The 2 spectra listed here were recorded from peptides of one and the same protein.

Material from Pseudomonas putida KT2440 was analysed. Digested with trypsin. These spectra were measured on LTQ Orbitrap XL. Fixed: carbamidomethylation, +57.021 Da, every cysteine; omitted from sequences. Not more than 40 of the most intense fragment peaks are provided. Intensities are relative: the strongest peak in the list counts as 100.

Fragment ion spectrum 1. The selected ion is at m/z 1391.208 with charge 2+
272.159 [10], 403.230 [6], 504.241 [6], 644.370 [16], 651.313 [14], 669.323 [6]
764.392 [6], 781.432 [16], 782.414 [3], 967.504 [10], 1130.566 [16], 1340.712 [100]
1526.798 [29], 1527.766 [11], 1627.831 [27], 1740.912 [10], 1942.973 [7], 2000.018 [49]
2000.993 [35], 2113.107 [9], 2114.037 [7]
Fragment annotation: y4 = 403.230, y7 +GAL = 644.370, y8 +H = 781.432, y9 +W = 967.504, y10 +Y = 1130.566, y12 +PI = 1340.712, y13 +W = 1526.798, y14 +T = 1627.831, y15 +I = 1740.912, y17 +SD = 1942.973, y18 +G = 2000.018, y19 +I = 2113.107, b3 +TVA = 272.159, b6 +FSY = 669.323, b7 +I = 782.414, b17 = 2000.993, b6-H2O = 651.313, b7-H2O = 764.392
Peptide call: TVAFSYIGSDITWPIYWHGALGQAK
Posterior probability: 99%

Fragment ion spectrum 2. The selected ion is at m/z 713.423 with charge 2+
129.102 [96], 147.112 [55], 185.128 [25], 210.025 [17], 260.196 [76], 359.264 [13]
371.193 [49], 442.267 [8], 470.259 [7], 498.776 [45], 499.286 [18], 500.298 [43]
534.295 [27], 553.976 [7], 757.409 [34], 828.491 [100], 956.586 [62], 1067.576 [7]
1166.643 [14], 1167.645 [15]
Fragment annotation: y1 +K = 147.112, y2 +L = 260.196, y3 +V = 359.264, y9 = 828.491, y10 +K = 956.586, b2 +LA = 185.128, b4 +GE = 371.193, b5 +V = 470.259, b11²⁺ = 498.776, b12 +A = 1067.576, b12²⁺ = 534.295, b13 +V = 1166.643, y1-H2O = 129.102, a5 = 442.267, b13 M+1 = 1167.645
Peptide call: LAGEVKGGANVAVLK
Posterior probability: 99%

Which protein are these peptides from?
Enoyl-[acyl-carrier-protein] reductase [NADH] (fabV, Q88E33).

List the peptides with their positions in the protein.
TVAFSYIGSDITWPIYWHGALGQAK (222-246), LAGEVKGGANVAVLK (260-274).

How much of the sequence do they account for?
40 out of 403 residues (10%).